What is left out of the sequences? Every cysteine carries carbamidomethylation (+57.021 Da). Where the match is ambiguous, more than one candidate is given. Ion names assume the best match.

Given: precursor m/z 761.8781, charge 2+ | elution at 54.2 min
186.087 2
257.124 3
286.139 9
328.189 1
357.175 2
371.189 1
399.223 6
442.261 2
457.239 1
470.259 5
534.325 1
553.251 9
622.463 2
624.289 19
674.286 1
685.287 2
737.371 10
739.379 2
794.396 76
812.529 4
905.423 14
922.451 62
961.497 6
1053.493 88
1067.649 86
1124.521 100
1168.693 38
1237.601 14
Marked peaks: y10 = 1124.521, y9 = 1053.493, y7 = 794.396, y8 = 922.451, y5 = 624.289, y11 = 1237.601, y8-NH3 = 905.423, y6 = 737.371, b3 = 286.139, y4 = 553.251, b4 = 399.223, b5 = 470.259, a5 = 442.261, QG internal = 186.087
Best candidate: ADVLAMQGIACAFR
Confidence in the match: 99%
PTMs: only the fixed ones | Chemical formula: C65H107N19O19S2 | Calculated monoisotopic mass: 1521.7432 Da | Mass error: -1.0 ppm | Explained intensity: 73% | Backbone bonds with an ion: 8 of 13 | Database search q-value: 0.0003 | From protein: Hypothetical secreted protein (CMN_01119, A0AAI9EIQ7) | Protein positions: 113-126 | Organism: Clavibacter nebraskensis

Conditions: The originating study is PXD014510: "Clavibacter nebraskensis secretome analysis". Taxonomy: Clavibacter nebraskensis NCPPB 2581. Recorded for this sample: material: bacterial secretome; strain: DOAB232 (weakly aggressive); medium: tomato xylem sap (non-host). Protein cleavage by trypsin. Acquisition was done on Q Exactive.